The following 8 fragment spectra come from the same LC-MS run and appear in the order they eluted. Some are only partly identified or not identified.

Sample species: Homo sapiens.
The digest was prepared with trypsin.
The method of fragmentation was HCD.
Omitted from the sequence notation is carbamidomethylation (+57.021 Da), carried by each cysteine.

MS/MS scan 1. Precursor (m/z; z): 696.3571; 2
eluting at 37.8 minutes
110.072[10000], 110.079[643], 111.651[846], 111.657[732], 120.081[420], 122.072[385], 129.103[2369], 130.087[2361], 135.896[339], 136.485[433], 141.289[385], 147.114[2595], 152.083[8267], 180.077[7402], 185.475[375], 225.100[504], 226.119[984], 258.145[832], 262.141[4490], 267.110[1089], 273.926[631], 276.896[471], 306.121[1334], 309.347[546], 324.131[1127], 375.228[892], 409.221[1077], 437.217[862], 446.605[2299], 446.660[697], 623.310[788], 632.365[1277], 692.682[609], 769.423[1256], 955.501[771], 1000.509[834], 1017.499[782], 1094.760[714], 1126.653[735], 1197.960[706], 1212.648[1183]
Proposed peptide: (ac)-HSGLWHSGLIDK - 0.99
Ions assigned: 110.072: Imm-H, 129.103: y1-H2O, 130.087: y1-NH3, 147.114: y1, 152.083: a1, 180.077: b1, 225.100: HS internal, 258.145: SGL internal, 262.141: y2, 267.110: b2, 306.121: b3-H2O, 324.131: b3, 375.228: y3, 409.221: a4, 437.217: b4, 623.310: b11^2, 632.365: y6, 769.423: y7, 955.501: y8, 1017.499: b9, 1212.648: y11

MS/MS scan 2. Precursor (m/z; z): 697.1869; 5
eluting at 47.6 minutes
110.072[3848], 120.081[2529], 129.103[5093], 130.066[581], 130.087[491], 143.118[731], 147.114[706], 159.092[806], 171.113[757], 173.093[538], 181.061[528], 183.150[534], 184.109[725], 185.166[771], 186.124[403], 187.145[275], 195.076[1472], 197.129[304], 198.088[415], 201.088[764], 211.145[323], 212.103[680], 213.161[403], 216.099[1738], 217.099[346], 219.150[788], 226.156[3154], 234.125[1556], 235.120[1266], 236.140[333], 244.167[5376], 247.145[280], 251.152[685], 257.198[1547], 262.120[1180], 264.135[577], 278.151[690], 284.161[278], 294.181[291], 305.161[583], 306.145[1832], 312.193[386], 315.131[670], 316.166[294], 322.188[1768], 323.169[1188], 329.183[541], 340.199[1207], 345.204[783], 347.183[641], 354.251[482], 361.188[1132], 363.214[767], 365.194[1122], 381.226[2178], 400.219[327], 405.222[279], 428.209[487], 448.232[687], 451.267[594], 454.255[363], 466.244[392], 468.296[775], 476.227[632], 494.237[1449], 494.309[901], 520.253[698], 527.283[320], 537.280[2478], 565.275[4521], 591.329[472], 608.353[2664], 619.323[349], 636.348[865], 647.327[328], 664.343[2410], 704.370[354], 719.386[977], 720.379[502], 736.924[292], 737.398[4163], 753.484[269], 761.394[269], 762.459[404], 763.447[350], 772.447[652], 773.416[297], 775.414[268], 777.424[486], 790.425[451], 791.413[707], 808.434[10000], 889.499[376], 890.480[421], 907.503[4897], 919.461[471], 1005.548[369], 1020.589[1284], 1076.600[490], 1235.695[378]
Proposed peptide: NPKKPLTLSLHGWAGTGKNFVSQIVAENLHPK - 0.90
Ions assigned: 110.072: Imm-H, 120.081: Imm-F, 129.103: y1-H2O, 130.087: y1-NH3, 143.118: VA-CO internal, 147.114: y1, 159.092: Imm-W, 171.113: VA internal, 173.093: AE-CO internal, 183.150: PL-CO internal, 184.109: a2, 185.166: IV-CO internal, 186.124: GK internal, 195.076: b2-NH3, 198.088: SQ-H2O internal, 201.088: AE internal, 211.145: PL internal, 212.103: b2, 213.161: IV internal, 216.099: SQ internal, 219.150: FV-CO internal, 226.156: y2-H2O, 234.125: NF-CO internal, 235.120: HP internal, 244.167: y2, 247.145: FV internal, 251.152: LH internal, 257.198: KK internal, 262.120: NF internal, 294.181: PLT-H2O internal, 312.193: PLT internal, 315.131: AEN internal, 322.188: b3-H2O, 323.169: b3-NH3, 329.183: SQI internal, 340.199: b3, 354.251: PKK internal, 361.188: NFV internal, 363.214: y3-H2O, 365.194: NLH internal, 381.226: y3, 451.267: b4-NH3, 454.255: y8^2, 468.296: b4, 494.237: ENLH internal, 494.309: y4, 591.329: y5-NH3, 608.353: y5, 719.386: y6-H2O, 736.924: b13^2, 737.398: y6, 762.459: b7-NH3, 772.447: b14^2, 790.425: y7-H2O, 791.413: y7-NH3, 808.434: y7, 889.499: y8-H2O, 890.480: y8-NH3, 907.503: y8, 1005.548: y19^2, 1020.589: y9

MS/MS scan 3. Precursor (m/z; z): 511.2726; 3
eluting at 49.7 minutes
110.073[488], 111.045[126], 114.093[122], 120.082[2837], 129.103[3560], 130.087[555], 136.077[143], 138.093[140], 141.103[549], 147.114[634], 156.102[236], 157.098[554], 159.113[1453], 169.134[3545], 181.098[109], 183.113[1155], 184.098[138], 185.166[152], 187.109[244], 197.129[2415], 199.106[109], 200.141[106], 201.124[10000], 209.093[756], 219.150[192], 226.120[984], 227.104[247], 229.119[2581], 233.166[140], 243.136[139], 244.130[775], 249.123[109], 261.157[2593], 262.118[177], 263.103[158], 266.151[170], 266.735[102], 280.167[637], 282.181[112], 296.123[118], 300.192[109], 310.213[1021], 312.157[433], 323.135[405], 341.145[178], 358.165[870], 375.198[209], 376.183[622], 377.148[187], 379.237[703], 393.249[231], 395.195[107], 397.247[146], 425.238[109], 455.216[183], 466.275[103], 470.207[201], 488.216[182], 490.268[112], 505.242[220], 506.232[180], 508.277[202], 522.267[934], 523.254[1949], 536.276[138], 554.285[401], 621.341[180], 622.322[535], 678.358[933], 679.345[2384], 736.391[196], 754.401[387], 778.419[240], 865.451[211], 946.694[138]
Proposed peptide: DLEPVLSVGVFN(deam)NK - 0.98
Ions assigned: 120.082: Imm-F, 129.103: y1-H2O, 130.087: y1-NH3, 147.114: y1, 157.098: VG internal, 159.113: SV-CO internal, 169.134: PV-CO internal, 187.109: SV internal, 197.129: PV internal, 201.124: a2, 209.093: EP-H2O internal, 227.104: EP internal, 229.119: b2, 243.136: LE internal, 244.130: y2-NH3, 261.157: y2, 263.103: FN(deam) internal, 282.181: VLS-H2O internal, 300.192: VLS internal, 310.213: PVL internal, 358.165: b3, 376.183: y3, 377.148: FN(deam)N internal, 397.247: PVLS internal, 455.216: b4, 505.242: y4-H2O, 506.232: y4-NH3, 523.254: y4, 536.276: b5-H2O, 554.285: b5, 622.322: y5, 679.345: y6, 736.391: b7-H2O, 754.401: b7, 778.419: y7, 865.451: y8

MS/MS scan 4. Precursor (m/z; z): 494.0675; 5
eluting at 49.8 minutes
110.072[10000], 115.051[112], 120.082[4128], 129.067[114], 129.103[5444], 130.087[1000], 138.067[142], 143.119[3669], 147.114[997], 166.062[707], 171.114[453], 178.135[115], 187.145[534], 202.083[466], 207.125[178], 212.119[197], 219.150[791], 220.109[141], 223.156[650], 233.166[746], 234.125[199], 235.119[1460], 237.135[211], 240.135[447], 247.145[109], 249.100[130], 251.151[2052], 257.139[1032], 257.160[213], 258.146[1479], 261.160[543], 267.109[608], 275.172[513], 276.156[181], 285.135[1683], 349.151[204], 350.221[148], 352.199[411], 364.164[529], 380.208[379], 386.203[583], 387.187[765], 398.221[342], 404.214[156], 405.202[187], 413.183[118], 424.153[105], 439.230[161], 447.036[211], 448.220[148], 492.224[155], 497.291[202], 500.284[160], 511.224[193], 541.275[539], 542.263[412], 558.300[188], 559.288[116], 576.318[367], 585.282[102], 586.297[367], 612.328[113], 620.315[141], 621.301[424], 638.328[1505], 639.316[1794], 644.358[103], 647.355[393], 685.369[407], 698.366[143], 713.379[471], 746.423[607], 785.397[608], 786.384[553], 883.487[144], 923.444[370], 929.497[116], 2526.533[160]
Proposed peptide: GLKSNFVHLFVSTLHFPHEQK with an M+1 precursor - 0.90
Ions assigned: 110.072: Imm-H, 120.082: Imm-F, 129.103: y1-H2O, 130.087: y1-NH3, 143.119: a2, 147.114: y1, 171.114: b2, 202.083: SN internal, 207.125: PH-CO internal, 219.150: FV-CO internal, 223.156: HL-CO internal, 233.166: LF-CO internal, 235.119: PH internal, 237.135: VH internal, 247.145: FV internal, 249.100: HE-H2O internal, 251.151: HL internal, 257.139: HF-CO internal, 257.160: y2-H2O, 258.146: y2-NH3, 261.160: LF internal, 267.109: HE internal, 275.172: y2, 285.135: HF internal, 349.151: SNF internal, 350.221: VHL internal, 352.199: TLH internal, 364.164: PHE internal, 386.203: y3-H2O, 387.187: y3-NH3, 398.221: HLF internal, 404.214: y3, 439.230: STLH internal, 448.220: SNFV internal, 492.224: PHEQ internal, 497.291: FVHL internal, 500.284: b5, 541.275: y4, 620.315: y5-H2O, 621.301: y5-NH3, 638.328: y5, 647.355: b6, 746.423: b7, 785.397: y6, 883.487: b8

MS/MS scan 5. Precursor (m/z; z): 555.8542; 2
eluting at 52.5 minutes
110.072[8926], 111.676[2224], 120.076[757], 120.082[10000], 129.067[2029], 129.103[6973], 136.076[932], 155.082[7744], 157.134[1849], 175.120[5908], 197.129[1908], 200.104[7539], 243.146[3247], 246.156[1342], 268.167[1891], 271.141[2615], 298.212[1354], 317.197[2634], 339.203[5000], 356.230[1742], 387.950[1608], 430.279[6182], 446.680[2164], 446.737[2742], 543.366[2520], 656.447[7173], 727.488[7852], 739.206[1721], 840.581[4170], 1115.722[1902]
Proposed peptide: GAAALALLLAAR - 0.99
Ions assigned: 129.067: b2, 175.120: y1, 200.104: b3, 243.146: a4, 246.156: y2, 271.141: b4, 298.212: LAL internal, 317.197: y3, 430.279: y4, 543.366: y5, 656.447: y6, 727.488: y7, 840.581: y8

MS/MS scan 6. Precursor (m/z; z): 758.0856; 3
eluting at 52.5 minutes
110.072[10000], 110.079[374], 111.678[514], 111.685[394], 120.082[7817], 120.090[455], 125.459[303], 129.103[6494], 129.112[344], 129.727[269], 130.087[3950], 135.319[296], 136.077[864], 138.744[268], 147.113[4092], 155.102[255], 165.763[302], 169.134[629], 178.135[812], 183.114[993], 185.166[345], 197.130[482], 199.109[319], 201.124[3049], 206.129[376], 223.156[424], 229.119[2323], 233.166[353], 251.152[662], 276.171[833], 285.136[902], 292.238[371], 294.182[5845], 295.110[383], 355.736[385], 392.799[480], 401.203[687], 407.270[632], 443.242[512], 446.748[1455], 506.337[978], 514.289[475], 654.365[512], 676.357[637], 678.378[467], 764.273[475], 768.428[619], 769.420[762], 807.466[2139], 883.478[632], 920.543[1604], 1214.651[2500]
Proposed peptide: (ac)-LDLEEKLFGQHLATEVIFK - 0.90
Ions assigned: 110.072: Imm-H, 120.082: Imm-F, 129.103: y1-H2O, 130.087: y1-NH3, 147.113: y1, 201.124: DL-CO internal, 223.156: HL-CO internal, 229.119: DL internal, 251.152: HL internal, 276.171: y2-H2O, 294.182: y2, 401.203: ATEV internal, 407.270: y3, 506.337: y4, 807.466: y7, 883.478: b7, 920.543: y8

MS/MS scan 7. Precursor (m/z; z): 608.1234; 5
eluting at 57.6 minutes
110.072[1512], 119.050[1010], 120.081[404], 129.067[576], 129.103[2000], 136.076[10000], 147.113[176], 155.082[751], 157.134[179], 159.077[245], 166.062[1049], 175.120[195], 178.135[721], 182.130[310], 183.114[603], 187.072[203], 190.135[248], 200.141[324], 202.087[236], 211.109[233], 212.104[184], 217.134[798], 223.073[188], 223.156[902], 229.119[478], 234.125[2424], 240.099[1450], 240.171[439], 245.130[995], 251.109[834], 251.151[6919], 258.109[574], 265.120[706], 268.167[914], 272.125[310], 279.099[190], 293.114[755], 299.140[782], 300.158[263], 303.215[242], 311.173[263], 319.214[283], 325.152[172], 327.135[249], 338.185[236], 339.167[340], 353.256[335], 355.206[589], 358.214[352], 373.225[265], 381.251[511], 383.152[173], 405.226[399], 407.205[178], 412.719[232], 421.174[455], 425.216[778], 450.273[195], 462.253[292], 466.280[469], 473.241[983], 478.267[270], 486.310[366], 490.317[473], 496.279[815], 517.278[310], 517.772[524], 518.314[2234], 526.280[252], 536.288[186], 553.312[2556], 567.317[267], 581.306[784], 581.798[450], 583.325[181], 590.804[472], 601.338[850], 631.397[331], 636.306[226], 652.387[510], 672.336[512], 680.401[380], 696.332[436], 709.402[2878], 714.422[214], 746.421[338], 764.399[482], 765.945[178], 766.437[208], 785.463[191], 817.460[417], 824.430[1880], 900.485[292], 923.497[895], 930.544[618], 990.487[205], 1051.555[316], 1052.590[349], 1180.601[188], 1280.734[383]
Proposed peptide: LHPGIIDAIKPFLDYYEQVDGVSYRK - 0.99
Ions assigned: 110.072: Imm-H, 120.081: Imm-F, 129.103: y1-H2O, 136.076: Imm-Y, 147.113: y1, 155.082: PG internal, 159.077: DA-CO internal, 187.072: DA internal, 217.134: PF-CO internal, 223.156: a2, 229.119: ID internal, 240.099: EQ-H2O internal, 245.130: PF internal, 251.151: b2, 258.109: EQ internal, 265.120: YE-CO internal, 268.167: PGI internal, 272.125: VDG internal, 279.099: DY internal, 293.114: YE internal, 299.140: YY-CO internal, 300.158: IDA internal, 303.215: y2, 327.135: YY internal, 355.206: y6^2, 358.214: PFL internal, 373.225: KPF internal, 381.251: PGII internal, 405.226: b4, 407.205: SYR internal, 412.719: y7^2, 421.174: YEQ internal, 462.253: y8^2, 466.280: y3, 473.241: PFLD internal, 486.310: IKPF internal, 490.317: a5, 496.279: PGIID internal, 517.278: y9-H2O^2, 517.772: y9-NH3^2, 518.314: b5, 526.280: y9^2, 536.288: y4-NH3, 553.312: y4, 567.317: PGIIDA internal, 581.798: y10-H2O^2, 590.804: y10^2, 631.397: b6, 636.306: PFLDY internal, 652.387: y5, 672.336: y11^2, 709.402: y6, 746.421: b7, 764.399: y19^3, 765.945: b14^2, 817.460: b8, 824.430: y7, 923.497: y8, 930.544: b9, 1051.555: y9, 1180.601: y10

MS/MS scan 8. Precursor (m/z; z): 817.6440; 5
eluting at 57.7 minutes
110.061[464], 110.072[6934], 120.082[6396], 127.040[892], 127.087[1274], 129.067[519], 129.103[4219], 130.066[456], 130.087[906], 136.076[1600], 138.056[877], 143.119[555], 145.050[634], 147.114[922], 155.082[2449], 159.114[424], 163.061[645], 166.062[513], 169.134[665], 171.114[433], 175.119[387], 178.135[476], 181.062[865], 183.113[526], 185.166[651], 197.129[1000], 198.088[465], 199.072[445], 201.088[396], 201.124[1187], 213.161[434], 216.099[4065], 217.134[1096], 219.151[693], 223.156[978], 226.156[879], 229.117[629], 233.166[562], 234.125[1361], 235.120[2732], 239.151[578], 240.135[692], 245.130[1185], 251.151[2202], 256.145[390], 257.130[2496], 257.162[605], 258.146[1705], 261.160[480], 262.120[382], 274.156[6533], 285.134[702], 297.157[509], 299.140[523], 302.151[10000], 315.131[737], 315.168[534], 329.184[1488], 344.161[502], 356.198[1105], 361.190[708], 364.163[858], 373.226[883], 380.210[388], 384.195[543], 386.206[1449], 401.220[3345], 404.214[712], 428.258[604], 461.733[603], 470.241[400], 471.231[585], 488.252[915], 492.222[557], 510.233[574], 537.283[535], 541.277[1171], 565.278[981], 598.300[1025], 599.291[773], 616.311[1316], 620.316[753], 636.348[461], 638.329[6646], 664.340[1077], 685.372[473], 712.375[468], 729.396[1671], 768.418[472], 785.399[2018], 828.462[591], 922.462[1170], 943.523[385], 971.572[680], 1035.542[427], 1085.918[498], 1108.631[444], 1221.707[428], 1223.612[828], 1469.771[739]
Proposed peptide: (ac)-NFVSQIVAENLHPKGLKSNFVHLFVSTLHFPHEQK - 0.45 / NFVSQIVAENLHPK(ac)GLKSNFVHLFVSTLHFPHEQK - 0.25 / NFVSQIVAENLHPKGLK(ac)SNFVHLFVSTLHFPHEQK - 0.20
Positional isomers that this scan does not fully resolve.
Ions assigned, taking the likeliest candidate: 110.072: Imm-H, 120.082: Imm-F, 129.067: a1, 129.103: y1-H2O, 130.087: y1-NH3, 147.114: y1, 257.162: y2-H2O, 258.146: y2-NH3, 297.157: VSQ-H2O internal, 315.131: AEN internal, 315.168: VSQ internal, 329.184: SQI internal, 361.190: NFV internal, 364.163: PHE internal, 384.195: y6-H2O^2, 386.206: y3-H2O, 404.214: y3, 461.733: y7^2, 492.222: PHEQ internal, 541.277: y4, 620.316: y5-H2O, 638.329: y5, 785.399: y6, 922.462: y7, 1035.542: y8, 1223.612: y10, 1469.771: y12